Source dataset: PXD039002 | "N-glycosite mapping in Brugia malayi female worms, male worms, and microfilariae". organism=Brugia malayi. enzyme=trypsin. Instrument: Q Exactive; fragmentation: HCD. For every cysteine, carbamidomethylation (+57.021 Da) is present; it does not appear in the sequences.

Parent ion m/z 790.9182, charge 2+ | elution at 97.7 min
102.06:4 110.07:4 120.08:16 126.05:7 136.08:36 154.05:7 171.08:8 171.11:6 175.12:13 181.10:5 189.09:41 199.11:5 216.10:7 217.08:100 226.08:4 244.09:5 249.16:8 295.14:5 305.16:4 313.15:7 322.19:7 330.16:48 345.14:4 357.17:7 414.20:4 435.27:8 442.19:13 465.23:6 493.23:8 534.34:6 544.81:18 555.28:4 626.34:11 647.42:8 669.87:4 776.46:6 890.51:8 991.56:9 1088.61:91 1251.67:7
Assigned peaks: 102.06 [immonium E], 120.08 [immonium F], 136.08 [immonium Y], 171.11 [internal-PT-CO], 175.12 [y1+], 181.10 [internal-PT-H2O], 189.09 [a2+], 199.11 [internal-PT], 216.10 [internal-TN], 217.08 [b2+], 226.08 [internal-NE-H2O], 244.09 [internal-NE], 295.14 [internal-PTN-H2O], 305.16 [y2-NH3+], 313.15 [internal-PTN], 322.19 [y2+], 330.16 [b3+], 345.14 [internal-TNE], 357.17 [internal-NEL], 435.27 [y3+], 442.19 [internal-PTNE], 465.23 [a4+], 493.23 [b4+], 534.34 [y4+], 544.81 [y9++], 555.28 [internal-PTNEL], 626.34 [y10++], 647.42 [y5+], 776.46 [y6+], 890.51 [y7+], 991.56 [y8+], 1088.61 [y9+], 1251.67 [y10+]
Call: SELYPTNELVIFR (confidence 0.99)
Modified residues: none
Elemental formula: C73H113N17O22
Mass error: -1.7 ppm
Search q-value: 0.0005
Measured neutral mass: 1579.822 Da
Order taken from the database: S1-E2